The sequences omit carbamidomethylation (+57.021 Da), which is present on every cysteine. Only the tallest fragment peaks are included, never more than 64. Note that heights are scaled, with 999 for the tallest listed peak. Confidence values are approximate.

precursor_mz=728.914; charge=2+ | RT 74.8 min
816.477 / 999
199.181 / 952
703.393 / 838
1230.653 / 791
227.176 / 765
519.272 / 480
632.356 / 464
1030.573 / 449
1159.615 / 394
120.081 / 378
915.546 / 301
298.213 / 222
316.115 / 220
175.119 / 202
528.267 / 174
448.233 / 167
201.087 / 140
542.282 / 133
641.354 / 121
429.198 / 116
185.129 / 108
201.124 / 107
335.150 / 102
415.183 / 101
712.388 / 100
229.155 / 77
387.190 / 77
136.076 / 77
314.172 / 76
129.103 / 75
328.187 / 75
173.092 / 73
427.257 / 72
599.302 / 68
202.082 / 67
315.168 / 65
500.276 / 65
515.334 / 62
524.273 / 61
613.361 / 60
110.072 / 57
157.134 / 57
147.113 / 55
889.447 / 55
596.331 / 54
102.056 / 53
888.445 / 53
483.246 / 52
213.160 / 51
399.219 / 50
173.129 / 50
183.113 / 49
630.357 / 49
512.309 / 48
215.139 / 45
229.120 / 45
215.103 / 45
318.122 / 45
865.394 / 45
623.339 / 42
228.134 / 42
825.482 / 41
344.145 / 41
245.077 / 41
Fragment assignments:
y1: 175.119
y2: 335.150
y3: 448.233
y4: 519.272
y5: 632.356
y6: 703.393
y7: 816.477
y8: 915.546
y9: 1030.573
y10: 1159.615
y11: 1230.653
b2: 227.176
b3: 298.213
b4: 427.257
b5: 542.282
b6: 641.354
y2-NH3: 318.122
b5-H2O: 524.273
b6-H2O: 623.339
a2: 199.181
a6: 613.361
internal LA-CO: 157.134
internal AE-CO: 173.092
internal LA: 185.129
internal AE: 201.087
internal VL: 213.160
internal DV: 215.103
internal ED: 245.077
internal LAE: 314.172
internal AED: 316.115
internal DVL: 328.187
internal EDV: 344.145
internal DVLA: 399.219
internal AEDV: 415.183
internal LAED: 429.198
imm(E): 102.056
Hits:
#1 LLAEDVLAIALCR - 99%
PTMs: only the fixed ones | Elemental formula: C64H113N17O19S | Intensity explained: 81% | Bonds covered: 11 of 12 | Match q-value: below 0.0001 | Taxon: Photorhabdus laumondii | Neutral mass: 1455.813 Da

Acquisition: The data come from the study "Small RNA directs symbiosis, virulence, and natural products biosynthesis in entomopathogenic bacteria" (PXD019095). Sample origin: Photorhabdus laumondii. Digest: trypsin. The instrument was Q Exactive.